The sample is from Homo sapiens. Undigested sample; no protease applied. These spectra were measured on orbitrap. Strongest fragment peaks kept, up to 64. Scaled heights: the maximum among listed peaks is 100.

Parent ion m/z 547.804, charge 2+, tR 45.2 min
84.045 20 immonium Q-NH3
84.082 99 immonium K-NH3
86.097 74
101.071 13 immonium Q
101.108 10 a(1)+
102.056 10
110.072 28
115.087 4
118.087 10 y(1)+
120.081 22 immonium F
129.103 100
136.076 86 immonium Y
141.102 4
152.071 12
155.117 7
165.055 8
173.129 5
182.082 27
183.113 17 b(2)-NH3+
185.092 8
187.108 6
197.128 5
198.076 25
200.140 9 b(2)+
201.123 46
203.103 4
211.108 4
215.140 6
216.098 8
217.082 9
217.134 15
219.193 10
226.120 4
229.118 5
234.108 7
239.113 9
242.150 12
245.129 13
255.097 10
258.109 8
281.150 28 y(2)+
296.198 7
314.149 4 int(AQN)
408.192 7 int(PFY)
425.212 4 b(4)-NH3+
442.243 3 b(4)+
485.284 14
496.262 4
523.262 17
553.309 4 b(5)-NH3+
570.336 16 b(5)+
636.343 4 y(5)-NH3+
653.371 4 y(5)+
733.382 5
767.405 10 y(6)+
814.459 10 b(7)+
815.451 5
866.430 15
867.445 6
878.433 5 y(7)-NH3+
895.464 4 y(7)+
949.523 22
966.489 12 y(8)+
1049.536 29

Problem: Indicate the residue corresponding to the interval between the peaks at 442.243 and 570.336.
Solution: The separation is 128.093, consistent with lysine (K) at residue mass 128.095.

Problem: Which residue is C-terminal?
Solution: V = valine.

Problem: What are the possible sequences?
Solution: KAQNKPFYV (0.99)

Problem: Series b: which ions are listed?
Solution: b2, b4, b5 and b7.